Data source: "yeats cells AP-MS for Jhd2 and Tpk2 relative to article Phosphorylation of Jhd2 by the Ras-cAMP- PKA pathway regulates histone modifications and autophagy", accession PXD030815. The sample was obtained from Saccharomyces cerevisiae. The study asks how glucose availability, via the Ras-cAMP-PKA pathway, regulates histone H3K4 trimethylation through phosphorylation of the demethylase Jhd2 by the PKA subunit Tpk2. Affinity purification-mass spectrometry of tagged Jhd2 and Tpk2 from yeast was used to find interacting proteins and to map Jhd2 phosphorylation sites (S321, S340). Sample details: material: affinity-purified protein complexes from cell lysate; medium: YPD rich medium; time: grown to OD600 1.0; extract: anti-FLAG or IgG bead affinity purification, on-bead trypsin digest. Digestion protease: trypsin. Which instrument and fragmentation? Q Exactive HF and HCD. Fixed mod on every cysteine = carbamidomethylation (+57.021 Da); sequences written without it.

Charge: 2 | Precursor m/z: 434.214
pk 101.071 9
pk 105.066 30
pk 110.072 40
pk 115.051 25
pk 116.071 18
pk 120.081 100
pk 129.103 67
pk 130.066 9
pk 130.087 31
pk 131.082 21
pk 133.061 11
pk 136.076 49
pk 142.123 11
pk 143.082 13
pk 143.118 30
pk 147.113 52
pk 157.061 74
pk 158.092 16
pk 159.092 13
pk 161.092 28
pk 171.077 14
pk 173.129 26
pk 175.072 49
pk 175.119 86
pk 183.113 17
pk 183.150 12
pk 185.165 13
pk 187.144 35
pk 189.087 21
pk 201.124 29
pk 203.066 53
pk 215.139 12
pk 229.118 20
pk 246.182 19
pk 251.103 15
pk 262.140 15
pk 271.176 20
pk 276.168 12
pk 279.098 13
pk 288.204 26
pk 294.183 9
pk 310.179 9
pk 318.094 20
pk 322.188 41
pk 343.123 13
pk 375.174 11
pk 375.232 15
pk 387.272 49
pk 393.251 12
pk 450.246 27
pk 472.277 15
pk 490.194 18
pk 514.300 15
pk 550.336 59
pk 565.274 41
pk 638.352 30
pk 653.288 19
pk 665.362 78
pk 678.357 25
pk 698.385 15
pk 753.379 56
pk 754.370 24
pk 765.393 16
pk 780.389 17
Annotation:
175.12  y1
288.20  y2
387.27  y3
550.34  y4
665.36  y5
780.39  y6
203.07  b2
318.09  b3
158.09  y1-NH3
271.18  y2-NH3
175.07  a2
136.08  imm(Y)
Match: SDDYVLR [99%]
Monoisotopic mass: 866.4134 Da | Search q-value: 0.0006 | Neutral mass: 866.413 Da